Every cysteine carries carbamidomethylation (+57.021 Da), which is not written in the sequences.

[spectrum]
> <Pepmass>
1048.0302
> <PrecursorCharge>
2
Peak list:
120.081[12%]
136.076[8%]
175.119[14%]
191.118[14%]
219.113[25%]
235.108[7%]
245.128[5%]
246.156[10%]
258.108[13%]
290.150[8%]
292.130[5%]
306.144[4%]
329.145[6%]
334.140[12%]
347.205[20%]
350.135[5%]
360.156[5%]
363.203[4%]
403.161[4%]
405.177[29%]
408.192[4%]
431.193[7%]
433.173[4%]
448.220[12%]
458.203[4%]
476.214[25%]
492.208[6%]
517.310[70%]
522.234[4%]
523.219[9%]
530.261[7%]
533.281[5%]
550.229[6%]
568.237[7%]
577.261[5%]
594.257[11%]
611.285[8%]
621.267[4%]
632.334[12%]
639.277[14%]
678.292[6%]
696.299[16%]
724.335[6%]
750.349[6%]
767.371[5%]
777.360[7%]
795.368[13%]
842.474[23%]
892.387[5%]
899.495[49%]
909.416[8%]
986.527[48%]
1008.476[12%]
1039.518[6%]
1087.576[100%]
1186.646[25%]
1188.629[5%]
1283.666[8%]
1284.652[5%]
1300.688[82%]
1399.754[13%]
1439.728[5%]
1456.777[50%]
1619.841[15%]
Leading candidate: AFADAYGVNVTSGPLDGLTAR
ID confidence: 99%
Next best: none in contention
Mods: none | Elemental formula: C92H143N25O31 | Monoisotopic mass: 2094.0382 Da | Error: +3.7 ppm | Matched intensity: 86% | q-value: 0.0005 | Protein match: Thiol peroxidase (tpx, Q2SZE3) | Observed mass: 2094.046 Da | Residues whose order the peaks leave open: A1-F2, P14-L15, G17-L18
Identified fragments: immonium F 120.081, immonium Y 136.076, y1 175.119, a2 191.118, b2 219.113, int(AY) 235.108, y2 246.156, int(ADA) 258.108, b3 290.150, int(AYG) 292.130, int(FAD) 334.140, y3 347.205, int(DAY) 350.135, b4 405.177, a5 448.220, b5-H2O 458.203, b5 476.214, y5 517.310, a6 611.285, b6-H2O 621.267, y6 632.334, b6 639.277, b7-H2O 678.292, b7 696.299, a8 767.371, b8-H2O 777.360, b8 795.368, y8 842.474, b9-NH3 892.387, y9 899.495, b9 909.416, y10 986.527, b10 1008.476, prec-NH3²⁺ 1039.518, y11 1087.576, y12 1186.646, y13-NH3 1283.666, y13 1300.688, y14 1399.754, y15 1456.777, y16 1619.841

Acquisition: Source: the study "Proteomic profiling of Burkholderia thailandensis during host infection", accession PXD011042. Species in the dataset: Homo sapiens and Burkholderia thailandensis. The sample: extract: total lysate (input); fraction: gel band 9. Proteolysis was carried out with trypsin. For these measurements the instrument was Q Exactive.